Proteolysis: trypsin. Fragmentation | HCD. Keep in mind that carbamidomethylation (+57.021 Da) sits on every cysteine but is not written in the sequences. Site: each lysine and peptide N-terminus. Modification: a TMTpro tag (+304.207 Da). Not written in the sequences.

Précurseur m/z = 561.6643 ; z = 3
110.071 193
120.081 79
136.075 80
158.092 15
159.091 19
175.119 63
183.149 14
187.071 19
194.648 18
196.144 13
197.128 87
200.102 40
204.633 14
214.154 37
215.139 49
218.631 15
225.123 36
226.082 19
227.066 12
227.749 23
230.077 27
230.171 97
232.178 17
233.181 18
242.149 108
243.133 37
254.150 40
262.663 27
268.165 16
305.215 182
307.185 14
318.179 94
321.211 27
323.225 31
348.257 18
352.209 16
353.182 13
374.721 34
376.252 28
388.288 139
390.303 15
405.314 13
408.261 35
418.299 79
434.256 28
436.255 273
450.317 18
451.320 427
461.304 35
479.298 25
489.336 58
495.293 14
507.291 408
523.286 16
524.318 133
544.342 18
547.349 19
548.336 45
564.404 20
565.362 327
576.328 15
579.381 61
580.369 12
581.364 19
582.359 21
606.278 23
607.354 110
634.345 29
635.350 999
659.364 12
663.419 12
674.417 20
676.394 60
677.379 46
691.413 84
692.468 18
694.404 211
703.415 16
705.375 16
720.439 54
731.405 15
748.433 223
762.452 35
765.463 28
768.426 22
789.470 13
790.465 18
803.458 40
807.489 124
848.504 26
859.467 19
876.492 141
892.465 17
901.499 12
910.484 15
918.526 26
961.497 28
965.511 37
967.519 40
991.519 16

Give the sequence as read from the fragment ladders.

With a charge of 3+, the precursor at m/z 561.6643 amounts to 1681.971 Da as a neutral molecule.

Here is the y series, read from the C-terminus and starting from water plus a proton (19.018):
y1 451.320: +432.302 = K(+304.21)
y2 565.362: +114.042 = N
y3 694.404: +129.042 = E
y4 807.489: +113.085 = L/I
The gap from the last y ion to the whole peptide (MH+) is 875.49, which corresponds to a gap that this step does not resolve

For the b series, read from the N-terminus and start from a proton (1.007):
b1 436.255: +435.248 = M with the terminal +304.21
b2 507.291: +71.036 = A
b3 635.350: +128.059 = Q
b4 748.433: +113.083 = L/I
b5 876.492: +128.059 = Q

MAQLQLENK is the matched peptide, and its calculated mass is 1681.968 Da. The mass differences alone cannot distinguish L from I.

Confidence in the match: high, 99%
Interpreted peaks: 635.350 (b3); 451.320 (y1); 507.291 (b2); 565.362 (y2); 436.255 (b1); 748.433 (b4); 694.404 (y3); 305.215 (cleaved tag); 876.492 (b5); 807.489 (y4); 607.354 (a3); 242.149 (int QL); 676.394 (y3-H2O); 720.439 (a4); 215.139 (int LE-CO); 677.379 (y3-NH3); 548.336 (y2-NH3); 200.102 (int AQ); 214.154 (int QL-CO); 243.133 (int LE); 225.123 (int LE-H2O); 408.261 (a1); 918.526 (y5-NH3); 479.298 (a2); 859.467 (b5-NH3); 547.349 (y2-H2O); 790.465 (y4-NH3); 731.405 (b4-NH3); 789.470 (y4-H2O)